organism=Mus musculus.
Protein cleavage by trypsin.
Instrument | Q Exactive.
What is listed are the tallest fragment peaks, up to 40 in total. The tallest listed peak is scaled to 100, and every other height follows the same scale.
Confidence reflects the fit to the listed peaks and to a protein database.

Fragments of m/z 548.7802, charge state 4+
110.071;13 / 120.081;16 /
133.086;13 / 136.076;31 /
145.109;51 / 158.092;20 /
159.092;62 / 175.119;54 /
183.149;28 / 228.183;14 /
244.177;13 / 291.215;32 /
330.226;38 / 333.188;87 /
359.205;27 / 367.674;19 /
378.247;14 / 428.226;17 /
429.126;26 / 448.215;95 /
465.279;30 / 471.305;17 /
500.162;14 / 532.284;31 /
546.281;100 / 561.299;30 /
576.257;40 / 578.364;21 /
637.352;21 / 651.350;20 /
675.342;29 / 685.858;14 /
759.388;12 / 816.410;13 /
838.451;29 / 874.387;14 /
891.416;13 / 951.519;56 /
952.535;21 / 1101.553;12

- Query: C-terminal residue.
  R, that is, arginine.

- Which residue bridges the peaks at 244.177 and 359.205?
  Subtraction gives 115.028, which matches the residue mass of aspartate (D) (115.027).

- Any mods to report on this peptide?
  Yes. Modification entry: an iTRAQ 4-plex tag on the N-terminus, carbamidomethylation on C3 and an iTRAQ 4-plex tag on K7.

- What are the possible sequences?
  [iTRAQ4plex]-VDC[Carbamidomethyl]GWGK[iTRAQ4plex]PISENLDSAR
Certainty: near certain
Runners-up: n/a

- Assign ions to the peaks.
    546.281 b7²⁺
  448.215 y4
  333.188 y3
  159.092 immonium W
  175.119 y1
  145.109 intact tag
  576.257 b4
  330.226 internal-GK[iTRAQ4plex]
  561.299 y5
  675.342 y6
  359.205 b2
  651.350 b9²⁺
  158.092 y1-NH3
  874.387 y8-NH3
  685.858 b10-H2O²⁺
  816.410 b12²⁺
  244.177 b1
  891.416 y8
  1101.553 y10
  759.388 b11²⁺

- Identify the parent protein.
  Sperm acrosome membrane-associated protein 1 (Spaca1, Q9DA48), residues 129 to 145.

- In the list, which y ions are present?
  y1, y3, y4, y5, y6, y8 and y10.

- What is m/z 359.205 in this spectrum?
  m/z 359.205 is labelled b2, which refers to the first 2 residues (VD), charge 1+.

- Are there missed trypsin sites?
  No, none.